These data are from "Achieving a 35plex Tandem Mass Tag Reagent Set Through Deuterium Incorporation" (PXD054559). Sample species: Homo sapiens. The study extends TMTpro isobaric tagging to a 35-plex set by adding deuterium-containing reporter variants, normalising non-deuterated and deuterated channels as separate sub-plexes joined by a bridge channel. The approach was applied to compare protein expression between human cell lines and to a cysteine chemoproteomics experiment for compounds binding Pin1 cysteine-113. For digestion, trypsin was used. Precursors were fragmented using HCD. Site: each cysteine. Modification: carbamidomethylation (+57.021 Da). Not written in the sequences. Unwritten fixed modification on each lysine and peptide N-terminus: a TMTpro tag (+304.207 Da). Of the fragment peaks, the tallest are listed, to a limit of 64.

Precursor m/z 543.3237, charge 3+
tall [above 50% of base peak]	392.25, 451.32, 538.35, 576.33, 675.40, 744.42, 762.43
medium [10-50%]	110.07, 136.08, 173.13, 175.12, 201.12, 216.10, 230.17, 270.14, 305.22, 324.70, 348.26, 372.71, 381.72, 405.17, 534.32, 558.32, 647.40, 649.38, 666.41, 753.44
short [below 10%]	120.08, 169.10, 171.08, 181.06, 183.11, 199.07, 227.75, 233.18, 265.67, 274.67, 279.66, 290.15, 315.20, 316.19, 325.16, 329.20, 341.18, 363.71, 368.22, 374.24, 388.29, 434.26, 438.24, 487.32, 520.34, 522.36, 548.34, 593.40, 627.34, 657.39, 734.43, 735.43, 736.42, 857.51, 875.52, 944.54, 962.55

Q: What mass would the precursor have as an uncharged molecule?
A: Applying (m/z − 1.00728) × 3 yields 1626.949 Da.

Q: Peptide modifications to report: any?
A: No, none.

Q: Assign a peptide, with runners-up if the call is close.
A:
  SPSVSLSQSK (prob. 0.99)

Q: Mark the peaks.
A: 173.13 is int. SL-CO; 183.11 is int. SL-H2O; 201.12 is int. SL; 216.10 is int. SQ; 305.22 is intact tag; 324.70 is y(3)-H2O++; 368.22 is y(4)-H2O++; 392.25 is b(1); 451.32 is y(1); 520.34 is y(2)-H2O; 538.35 is y(2); 548.34 is a(3); 558.32 is b(3)-H2O; 576.33 is b(3); 647.40 is a(4); 649.38 is y(3)-NH3; 657.39 is b(4)-H2O; 666.41 is y(3); 675.40 is b(4); 734.43 is a(5); 735.43 is y(4)-H2O; 736.42 is y(4)-NH3; 744.42 is b(5)-H2O; 753.44 is y(4); 762.43 is b(5); 857.51 is b(6)-H2O; 875.52 is b(6); 944.54 is b(7)-H2O; 962.55 is b(7)

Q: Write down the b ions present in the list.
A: b1, b3, b4, b5, b6 and b7.

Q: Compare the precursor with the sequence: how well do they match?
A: +3.4 ppm, based on a calculated m/z of 543.3219.